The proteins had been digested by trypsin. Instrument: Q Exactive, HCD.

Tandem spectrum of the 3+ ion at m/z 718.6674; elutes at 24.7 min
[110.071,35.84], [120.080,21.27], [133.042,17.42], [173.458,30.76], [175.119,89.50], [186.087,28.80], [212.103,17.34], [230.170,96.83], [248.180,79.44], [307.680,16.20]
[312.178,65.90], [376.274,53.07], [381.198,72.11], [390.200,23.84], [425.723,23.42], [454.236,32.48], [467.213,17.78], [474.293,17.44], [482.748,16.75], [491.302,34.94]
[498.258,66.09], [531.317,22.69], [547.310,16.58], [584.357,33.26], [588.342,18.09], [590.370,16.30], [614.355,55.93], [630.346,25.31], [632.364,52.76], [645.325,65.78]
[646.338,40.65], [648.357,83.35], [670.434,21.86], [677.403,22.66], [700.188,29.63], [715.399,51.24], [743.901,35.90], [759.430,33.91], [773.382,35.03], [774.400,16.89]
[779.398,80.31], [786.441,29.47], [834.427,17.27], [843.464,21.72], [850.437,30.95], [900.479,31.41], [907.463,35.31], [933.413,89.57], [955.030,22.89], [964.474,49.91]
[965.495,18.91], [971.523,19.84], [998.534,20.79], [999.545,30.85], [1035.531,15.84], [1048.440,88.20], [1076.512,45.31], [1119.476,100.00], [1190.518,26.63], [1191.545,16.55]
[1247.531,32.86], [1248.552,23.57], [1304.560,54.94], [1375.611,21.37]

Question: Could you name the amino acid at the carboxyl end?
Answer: Arginine, symbol R.

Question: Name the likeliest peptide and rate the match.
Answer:
- (tmt)-MLGTM(ox)AGGAADC(cam)QFWHR (confidence 90%)
- (tmt)-M(ox)LGTMAGGAADC(cam)QFWHR (confidence 10%)
Too few site-determining ions to place the modification firmly.

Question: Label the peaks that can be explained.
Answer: 110.071 is immonium H, 120.080 is immonium F, 133.042 is immonium C(cam), 175.119 is y1, 186.087 is int AGG, 230.170 is intact tag, 312.178 is y2, 467.213 is y6++, 474.293 is b2, 498.258 is y3, 531.317 is b3, 614.355 is b4-H2O, 632.364 is b4, 645.325 is y4, 715.399 is b5-CH4SO, 773.382 is y5, 779.398 is b5, 786.441 is b6-CH4SO, 843.464 is b7-CH4SO, 850.437 is b6, 900.479 is b8-CH4SO, 907.463 is b7, 933.413 is y6, 964.474 is b8, 971.523 is b9-CH4SO, 1048.440 is y7, 1119.476 is y8, 1190.518 is y9, 1247.531 is y10, 1304.560 is y11, 1375.611 is y12

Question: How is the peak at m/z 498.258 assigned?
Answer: The peak at m/z 498.258 belongs to y3, i.e. the last 3 residues (WHR), charge 1+.

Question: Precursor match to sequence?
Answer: The theoretical value, m/z 718.6675, yields a relative error of -0.2 ppm.

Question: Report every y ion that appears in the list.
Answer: y1, y2, y3, y4, y5, y6, y7, y8, y9, y10, y11 and y12.